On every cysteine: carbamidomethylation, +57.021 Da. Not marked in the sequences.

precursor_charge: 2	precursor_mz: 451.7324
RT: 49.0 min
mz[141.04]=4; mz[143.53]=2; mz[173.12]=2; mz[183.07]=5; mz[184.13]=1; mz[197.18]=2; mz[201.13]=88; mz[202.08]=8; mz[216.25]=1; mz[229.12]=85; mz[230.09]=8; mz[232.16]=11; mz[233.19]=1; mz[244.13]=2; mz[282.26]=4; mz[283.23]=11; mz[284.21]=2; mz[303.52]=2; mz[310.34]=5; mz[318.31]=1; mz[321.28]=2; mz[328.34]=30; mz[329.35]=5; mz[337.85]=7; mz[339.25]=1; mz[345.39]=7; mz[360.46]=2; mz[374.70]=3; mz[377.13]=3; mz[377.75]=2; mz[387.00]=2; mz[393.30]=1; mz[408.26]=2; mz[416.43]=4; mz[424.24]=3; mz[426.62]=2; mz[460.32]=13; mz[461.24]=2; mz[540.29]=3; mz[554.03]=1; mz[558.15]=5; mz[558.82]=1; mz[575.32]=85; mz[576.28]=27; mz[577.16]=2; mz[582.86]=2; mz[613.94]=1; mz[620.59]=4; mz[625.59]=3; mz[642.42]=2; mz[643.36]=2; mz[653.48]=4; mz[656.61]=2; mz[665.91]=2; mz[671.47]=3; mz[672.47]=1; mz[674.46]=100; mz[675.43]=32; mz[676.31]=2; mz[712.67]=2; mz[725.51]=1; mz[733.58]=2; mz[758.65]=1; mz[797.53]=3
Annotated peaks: a2 201.13; b2 229.12; y2 232.16; b3-18 310.34; b3 328.34; y6^2+ 337.85; y3 345.39; y4 460.32; y4 isotope 461.24; b5-18 540.29; y5 575.32; y5 isotope 576.28; b6-18 653.48; b6 671.47; b6 isotope 672.47; y6 674.46; y6 isotope 675.43
Sequences that fit:
- DLVDDIGR (0.98)
Modifications: none
Mass error: -0.3 ppm
Matched intensity: 80%
Backbone bonds with an ion: 5 of 7
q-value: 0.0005
Observed mass: 901.450 Da
Order not fixed by the main ion series: D1-L2, G7-R8

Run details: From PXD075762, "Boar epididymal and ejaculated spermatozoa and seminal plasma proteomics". The sample was prepared from Sus scrofa domesticus. Sample conditions: strain: Pietrain; material: epididymal spermatozoa; health: mature fertile; fraction: gel band 17; extract: SDS extraction, SDS-PAGE in-gel tryptic digest. Digest: trypsin. Instrument: LTQ Orbitrap Velos (fragmentation by CID). Low-resolution MS/MS; allow 0.5 m/z on fragment masses.